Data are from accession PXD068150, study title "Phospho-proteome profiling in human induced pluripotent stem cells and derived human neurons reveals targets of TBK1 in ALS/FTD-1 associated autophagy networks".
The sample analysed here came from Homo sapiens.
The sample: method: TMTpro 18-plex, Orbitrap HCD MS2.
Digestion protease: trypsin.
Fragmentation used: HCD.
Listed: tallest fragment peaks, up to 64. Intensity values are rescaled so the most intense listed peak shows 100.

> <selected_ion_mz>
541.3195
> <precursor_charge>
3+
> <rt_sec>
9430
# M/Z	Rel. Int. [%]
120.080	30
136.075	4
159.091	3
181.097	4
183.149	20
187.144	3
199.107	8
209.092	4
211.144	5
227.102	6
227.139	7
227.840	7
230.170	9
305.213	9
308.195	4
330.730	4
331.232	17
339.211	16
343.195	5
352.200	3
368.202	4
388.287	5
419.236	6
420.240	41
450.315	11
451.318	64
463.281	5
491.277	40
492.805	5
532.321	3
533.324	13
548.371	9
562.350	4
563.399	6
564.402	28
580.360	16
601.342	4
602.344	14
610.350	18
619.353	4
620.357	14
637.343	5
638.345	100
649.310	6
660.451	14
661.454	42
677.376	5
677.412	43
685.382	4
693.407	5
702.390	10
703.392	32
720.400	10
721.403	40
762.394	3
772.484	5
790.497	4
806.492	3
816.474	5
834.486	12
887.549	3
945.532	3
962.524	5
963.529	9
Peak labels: y1 451.318 | y2 580.360 | y3 677.412 | y3 2+ 339.211 | y4 790.497 | y5 887.549 | y6 2+ 492.805 | b1 420.240 | b2 491.277 | b3 638.345 | b6 945.532 | y2-H2O 562.350 | y4-H2O 772.484 | a2 463.281 | a3 610.350 | internal PL-CO 183.149 | internal PE-CO 199.107 | internal PE-H2O 209.092 | internal PL 211.144 | internal PE 227.102 | internal PPL 308.195 | imm. F 120.080 | tag ion 305.213
Peptide matches:
1. [+304.2071]-DAFPPLPEK[+304.2071], 0.99
PTMs: a TMTpro tag on the N-terminus and a TMTpro tag on K9 | Share of listed intensity explained: 53% | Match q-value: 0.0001 | Protein match: Vigilin (HDLBP, Q00341) | Observed mass: 1620.937 Da
Probable co-eluting peptide: [+304.2071]-DLSTIEPLK[+304.2071] (3+), giving b2 533.324 | y2 564.402 | b3 620.357 | y3 661.454 | b4 721.403 | b5 834.486 | b6 963.529